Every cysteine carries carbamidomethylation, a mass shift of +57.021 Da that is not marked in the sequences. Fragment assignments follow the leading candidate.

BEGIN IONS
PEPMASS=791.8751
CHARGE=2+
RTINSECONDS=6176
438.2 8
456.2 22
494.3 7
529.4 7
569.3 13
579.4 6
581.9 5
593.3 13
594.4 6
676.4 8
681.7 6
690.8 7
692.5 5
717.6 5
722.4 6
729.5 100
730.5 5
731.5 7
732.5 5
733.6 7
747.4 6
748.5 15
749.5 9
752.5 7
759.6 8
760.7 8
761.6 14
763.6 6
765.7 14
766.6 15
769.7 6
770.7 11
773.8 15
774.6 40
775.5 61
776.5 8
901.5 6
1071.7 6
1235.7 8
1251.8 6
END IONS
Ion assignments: no ion series assigned
Rank 1: none found
Measured neutral mass: 1581.736 Da

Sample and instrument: The sample was taken from Homo sapiens. Sample details: material: carotid atherosclerotic plaque tissue; clinical group: carotid atherosclerosis; method: SDS-PAGE in-gel tryptic digest, label-free LC-MS/MS; fraction: gel band 4. Proteolysis was carried out with trypsin. Fragmentation | CID. Fragments were measured at unit resolution, so match them within 0.5 m/z.